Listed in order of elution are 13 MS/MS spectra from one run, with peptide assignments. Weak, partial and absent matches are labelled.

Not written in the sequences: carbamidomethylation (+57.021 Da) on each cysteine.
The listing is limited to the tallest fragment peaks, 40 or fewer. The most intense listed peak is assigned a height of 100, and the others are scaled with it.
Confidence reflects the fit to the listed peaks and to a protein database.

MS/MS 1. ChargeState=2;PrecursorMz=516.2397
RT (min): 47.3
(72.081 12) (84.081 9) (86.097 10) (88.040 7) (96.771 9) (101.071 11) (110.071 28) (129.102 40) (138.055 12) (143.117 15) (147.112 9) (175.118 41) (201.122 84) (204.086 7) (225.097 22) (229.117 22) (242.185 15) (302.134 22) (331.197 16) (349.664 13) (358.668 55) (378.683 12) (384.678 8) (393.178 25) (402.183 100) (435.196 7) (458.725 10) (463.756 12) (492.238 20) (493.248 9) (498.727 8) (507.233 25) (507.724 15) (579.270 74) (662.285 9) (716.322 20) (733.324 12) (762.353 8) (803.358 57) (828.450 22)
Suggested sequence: DISHSSTER
Conf.: confident
Alternative assignments: none
Fragment annotation: y1 = 175.118, y4 = 492.238, y5 = 579.270, y6 = 716.322, y6++ = 358.668, y7 = 803.358, y7++ = 402.183, y8++ = 458.725, b2 = 229.117, y6-H2O++ = 349.664, y7-H2O++ = 393.178, b4-H2O = 435.196, a1 = 88.040, a2 = 201.122, precursor-H2O++ = 507.233, precursor-NH3++ = 507.724, int SH = 225.097, imm(L/I) = 86.097, imm(H) = 110.071

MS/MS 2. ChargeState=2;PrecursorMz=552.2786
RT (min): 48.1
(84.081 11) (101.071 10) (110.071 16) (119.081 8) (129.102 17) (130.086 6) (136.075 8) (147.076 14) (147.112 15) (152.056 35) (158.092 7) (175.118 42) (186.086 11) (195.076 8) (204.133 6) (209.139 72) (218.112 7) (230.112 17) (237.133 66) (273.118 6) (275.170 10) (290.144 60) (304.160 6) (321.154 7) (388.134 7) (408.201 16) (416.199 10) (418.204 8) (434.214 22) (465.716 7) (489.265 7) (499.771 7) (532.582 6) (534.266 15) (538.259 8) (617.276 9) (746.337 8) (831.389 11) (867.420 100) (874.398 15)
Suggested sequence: HVPQAHAGMR
Conf.: fairly confident
Alternative assignments: none
Fragment annotation: y1 = 175.118, y4 = 434.214, y8 = 867.420, b2 = 237.133, y1-NH3 = 158.092, a2 = 209.139, int QAHA = 408.201, imm(Q) = 101.071, imm(H) = 110.071

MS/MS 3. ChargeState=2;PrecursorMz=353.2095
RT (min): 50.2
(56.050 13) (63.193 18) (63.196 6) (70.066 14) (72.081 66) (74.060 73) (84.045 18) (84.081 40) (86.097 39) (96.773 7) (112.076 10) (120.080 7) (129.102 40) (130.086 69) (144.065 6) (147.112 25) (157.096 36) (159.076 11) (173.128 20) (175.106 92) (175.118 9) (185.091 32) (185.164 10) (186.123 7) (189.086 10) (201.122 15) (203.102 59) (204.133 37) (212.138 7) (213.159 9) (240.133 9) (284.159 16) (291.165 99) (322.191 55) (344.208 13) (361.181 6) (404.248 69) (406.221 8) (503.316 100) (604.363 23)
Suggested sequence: TTVISGK
Conf.: confident
Alternative assignments: none
Fragment annotation: y1 = 147.112, y2 = 204.133, y3 = 291.165, y4 = 404.248, y5 = 503.316, y6 = 604.363, b2 = 203.102, y1-H2O = 129.102, y1-NH3 = 130.086, y2-H2O = 186.123, b2-H2O = 185.091, b3-H2O = 284.159, a1 = 74.060, a2 = 175.106, int TV-CO = 173.128, int VI-CO = 185.164, int TV = 201.122, int VI = 213.159, imm(V) = 72.081, imm(K-NH3) = 84.081, imm(L/I) = 86.097

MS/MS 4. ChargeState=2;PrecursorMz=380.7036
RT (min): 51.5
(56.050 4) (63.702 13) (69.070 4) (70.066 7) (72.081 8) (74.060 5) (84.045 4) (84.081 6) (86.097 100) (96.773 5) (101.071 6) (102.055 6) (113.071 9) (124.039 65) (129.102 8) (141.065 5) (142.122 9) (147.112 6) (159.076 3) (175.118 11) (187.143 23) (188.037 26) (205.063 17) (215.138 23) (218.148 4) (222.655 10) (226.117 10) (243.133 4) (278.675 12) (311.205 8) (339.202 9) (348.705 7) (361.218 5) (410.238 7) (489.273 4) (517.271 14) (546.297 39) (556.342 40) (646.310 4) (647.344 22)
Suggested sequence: GM(+15.99)PGAIAK
Conf.: fairly confident
Alternative assignments: none
Fragment annotation: y1 = 147.112, y2 = 218.148, y6 = 556.342, y6++ = 278.675, b2 = 205.063, y1-H2O = 129.102, b2-CH4SO = 141.065, precursor-CH4SO++ = 348.705, int PGA = 226.117, int PGAI = 339.202, int PGAIA = 410.238, imm(P) = 70.066, imm(K-NH3) = 84.081, imm(L/I) = 86.097

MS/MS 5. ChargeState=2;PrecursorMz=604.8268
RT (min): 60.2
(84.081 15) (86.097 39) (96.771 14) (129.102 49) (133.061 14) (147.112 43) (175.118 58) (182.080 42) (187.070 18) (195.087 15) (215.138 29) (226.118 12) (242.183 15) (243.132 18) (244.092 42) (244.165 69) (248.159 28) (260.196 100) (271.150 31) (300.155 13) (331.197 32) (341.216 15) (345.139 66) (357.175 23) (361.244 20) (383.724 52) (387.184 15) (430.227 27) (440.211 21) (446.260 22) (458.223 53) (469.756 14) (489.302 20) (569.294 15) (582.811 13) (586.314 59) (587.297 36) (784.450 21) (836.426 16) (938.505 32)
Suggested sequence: GGRPQAPTAPTR
Conf.: fairly confident
Alternative assignments: none
Fragment annotation: y1 = 175.118, y9 = 938.505, y9++ = 469.756, b3 = 271.150, b9 = 836.426

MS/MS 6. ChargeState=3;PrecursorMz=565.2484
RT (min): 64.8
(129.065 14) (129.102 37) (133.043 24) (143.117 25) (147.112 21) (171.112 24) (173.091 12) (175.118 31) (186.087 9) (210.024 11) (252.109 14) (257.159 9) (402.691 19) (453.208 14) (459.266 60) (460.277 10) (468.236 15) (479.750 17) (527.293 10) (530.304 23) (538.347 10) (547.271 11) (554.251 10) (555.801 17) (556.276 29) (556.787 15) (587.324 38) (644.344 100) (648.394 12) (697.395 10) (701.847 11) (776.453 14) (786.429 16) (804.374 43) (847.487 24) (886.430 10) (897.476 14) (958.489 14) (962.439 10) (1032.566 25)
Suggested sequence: AGSGPTTCGTCGGAGQVR
Conf.: confident
Alternative assignments: none
Fragment annotation: y1 = 175.118, y4 = 459.266, y5 = 530.304, y6 = 587.324, y7 = 644.344, y8 = 804.374, y8++ = 402.691, y10 = 962.439, b2 = 129.065, y2-NH3 = 257.159, b7-H2O = 554.251, int GQ = 186.087, imm(C(cam)) = 133.043

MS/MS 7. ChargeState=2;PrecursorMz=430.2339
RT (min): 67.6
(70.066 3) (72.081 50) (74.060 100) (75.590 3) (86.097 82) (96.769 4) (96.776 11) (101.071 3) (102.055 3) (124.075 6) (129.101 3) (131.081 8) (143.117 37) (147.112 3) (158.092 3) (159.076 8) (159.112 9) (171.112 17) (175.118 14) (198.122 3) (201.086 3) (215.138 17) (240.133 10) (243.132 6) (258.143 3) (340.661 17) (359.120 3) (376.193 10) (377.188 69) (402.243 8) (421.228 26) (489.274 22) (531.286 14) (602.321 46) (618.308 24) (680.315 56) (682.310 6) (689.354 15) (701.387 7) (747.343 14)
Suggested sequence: ASVAEINR
Conf.: confident
Alternative assignments: none
Fragment annotation: y1 = 175.118, y3 = 402.243, y4 = 531.286, y5 = 602.321, y6 = 701.387, b2 = 159.076, b3 = 258.143, y1-NH3 = 158.092, b3-H2O = 240.133, a2 = 131.081, precursor-H2O++ = 421.228, imm(V) = 72.081, imm(L/I) = 86.097, imm(E) = 102.055

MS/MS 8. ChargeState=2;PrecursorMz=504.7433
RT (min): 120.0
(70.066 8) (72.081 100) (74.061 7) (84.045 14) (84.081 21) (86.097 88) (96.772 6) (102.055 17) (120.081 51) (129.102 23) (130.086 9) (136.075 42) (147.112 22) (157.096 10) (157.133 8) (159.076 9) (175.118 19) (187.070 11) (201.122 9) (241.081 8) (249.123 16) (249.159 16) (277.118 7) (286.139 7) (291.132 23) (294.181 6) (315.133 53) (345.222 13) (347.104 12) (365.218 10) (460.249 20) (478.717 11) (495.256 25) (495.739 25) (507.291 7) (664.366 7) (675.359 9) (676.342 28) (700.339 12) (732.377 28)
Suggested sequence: FEGSWQVR
Conf.: fairly confident
Alternative assignments: none
Fragment annotation: y1 = 175.118, y5 = 675.359, y6 = 732.377, b2 = 277.118, a2 = 249.123, precursor-H2O++ = 495.739, imm(V) = 72.081, imm(E-H2O) = 84.045, imm(E) = 102.055, imm(F) = 120.081

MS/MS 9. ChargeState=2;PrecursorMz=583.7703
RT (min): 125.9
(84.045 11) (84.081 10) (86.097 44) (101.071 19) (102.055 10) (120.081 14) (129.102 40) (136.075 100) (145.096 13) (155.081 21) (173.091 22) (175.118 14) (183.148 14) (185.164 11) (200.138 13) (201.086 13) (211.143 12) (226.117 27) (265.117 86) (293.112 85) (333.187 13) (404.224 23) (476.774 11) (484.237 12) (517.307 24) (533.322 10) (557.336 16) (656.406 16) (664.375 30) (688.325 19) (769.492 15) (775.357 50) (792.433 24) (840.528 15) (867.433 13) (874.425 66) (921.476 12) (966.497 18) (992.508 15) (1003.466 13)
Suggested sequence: YEVSGFSYSK
Conf.: confident
Alternative assignments: none
Fragment annotation: y4 = 484.237, y6 = 688.325, y7 = 775.357, y8 = 874.425, y9 = 1003.466, b2 = 293.112, y1-H2O = 129.102, a2 = 265.117, imm(E-H2O) = 84.045, imm(K-NH3) = 84.081, imm(E) = 102.055, imm(F) = 120.081, imm(Y) = 136.075
Likely co-fragmented peptide: ATAEQFLATGR [z=2] - b2 = 173.091, y1 = 175.118, y3 = 333.187, y4 = 404.224, y5 = 517.307, y6 = 664.375, y7 = 792.433, y8 = 921.476, y9 = 992.508

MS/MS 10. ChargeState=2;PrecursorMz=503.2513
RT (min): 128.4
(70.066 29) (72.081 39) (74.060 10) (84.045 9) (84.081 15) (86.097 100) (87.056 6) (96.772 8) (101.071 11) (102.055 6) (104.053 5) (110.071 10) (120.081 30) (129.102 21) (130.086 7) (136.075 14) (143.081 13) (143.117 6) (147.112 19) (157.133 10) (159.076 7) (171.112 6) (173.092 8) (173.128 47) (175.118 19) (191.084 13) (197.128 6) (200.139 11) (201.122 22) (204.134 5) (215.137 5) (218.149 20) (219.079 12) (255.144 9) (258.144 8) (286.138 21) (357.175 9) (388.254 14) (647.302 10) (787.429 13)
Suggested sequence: SMAELELGR
Conf.: tentative
Alternative assignments: none
Fragment annotation: y1 = 175.118, y7 = 787.429, b2 = 219.079, a2 = 191.084, imm(E-H2O) = 84.045, imm(L/I) = 86.097, imm(E) = 102.055, imm(M) = 104.053

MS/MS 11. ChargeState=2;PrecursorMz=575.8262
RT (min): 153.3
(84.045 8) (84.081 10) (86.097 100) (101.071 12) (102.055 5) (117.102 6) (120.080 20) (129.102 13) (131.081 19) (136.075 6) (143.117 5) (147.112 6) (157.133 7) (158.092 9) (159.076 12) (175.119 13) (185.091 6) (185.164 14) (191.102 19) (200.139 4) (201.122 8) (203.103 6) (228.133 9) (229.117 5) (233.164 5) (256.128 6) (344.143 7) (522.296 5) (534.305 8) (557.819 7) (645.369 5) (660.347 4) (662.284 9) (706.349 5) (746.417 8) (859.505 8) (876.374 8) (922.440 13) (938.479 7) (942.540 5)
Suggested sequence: KGFGAALTLTTA
Conf.: fairly confident
Alternative assignments: none
Fragment annotation: y2 = 191.102, b7 = 645.369, b8 = 746.417, b9 = 859.505, b10-H2O = 942.540, b11-H2O++ = 522.296, imm(K-NH3) = 84.081, imm(L/I) = 86.097, imm(F) = 120.080

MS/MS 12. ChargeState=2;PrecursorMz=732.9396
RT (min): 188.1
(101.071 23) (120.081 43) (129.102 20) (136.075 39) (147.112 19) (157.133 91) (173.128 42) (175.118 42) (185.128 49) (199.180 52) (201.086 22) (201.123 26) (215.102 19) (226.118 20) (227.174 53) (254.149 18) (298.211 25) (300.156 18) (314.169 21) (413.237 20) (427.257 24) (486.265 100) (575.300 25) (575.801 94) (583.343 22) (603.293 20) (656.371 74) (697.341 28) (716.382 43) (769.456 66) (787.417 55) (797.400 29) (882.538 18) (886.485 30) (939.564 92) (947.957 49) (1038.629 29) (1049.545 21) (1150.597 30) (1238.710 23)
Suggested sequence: LLAEVGIIGLPNAGK
Conf.: confident
Alternative assignments: none
Fragment annotation: y1 = 147.112, y5 = 486.265, y7 = 656.371, y8 = 769.456, y9 = 882.538, y10 = 939.564, y11 = 1038.629, y13 = 1238.710, b2 = 227.174, b3 = 298.211, b4 = 427.257, b6 = 583.343, y1-H2O = 129.102, a2 = 199.180, int AEV = 300.156, int LAE = 314.169, int LAEV = 413.237

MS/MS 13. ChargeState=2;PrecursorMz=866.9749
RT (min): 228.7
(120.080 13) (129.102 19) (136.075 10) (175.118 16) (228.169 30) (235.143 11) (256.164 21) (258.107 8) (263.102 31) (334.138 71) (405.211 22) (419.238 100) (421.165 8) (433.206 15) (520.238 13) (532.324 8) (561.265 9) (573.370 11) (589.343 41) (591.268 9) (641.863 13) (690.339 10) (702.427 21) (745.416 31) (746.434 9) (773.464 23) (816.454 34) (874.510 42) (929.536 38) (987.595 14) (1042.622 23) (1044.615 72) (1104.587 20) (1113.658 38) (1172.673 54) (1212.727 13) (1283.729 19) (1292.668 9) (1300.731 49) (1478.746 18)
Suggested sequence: FDAVQQGLTALGIPFR
Conf.: confident
Alternative assignments: none
Fragment annotation: y1 = 175.118, y3 = 419.238, y4 = 532.324, y5 = 589.343, y6 = 702.427, y7 = 773.464, y8 = 874.510, y9 = 987.595, y10 = 1044.615, y11 = 1172.673, y12 = 1300.731, b2 = 263.102, b3 = 334.138, b4 = 433.206, b5 = 561.265, y12-H2O++ = 641.863, a4 = 405.211, imm(F) = 120.080
Likely co-fragmented peptide: VYGEAVAILAGDALLTR [z=2] - b5 = 520.238, y5 = 573.370, b7 = 690.339, y7 = 745.416, y8 = 816.454, y9 = 929.536, y10 = 1042.622, y11 = 1113.658, y12 = 1212.727

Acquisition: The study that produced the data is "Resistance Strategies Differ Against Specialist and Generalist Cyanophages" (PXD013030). Sample conditions: organism: Synechococcus; treatment: cyanophage infection. Protein digestion was performed with trypsin. MS/MS on Q Exactive, fragmentation by HCD.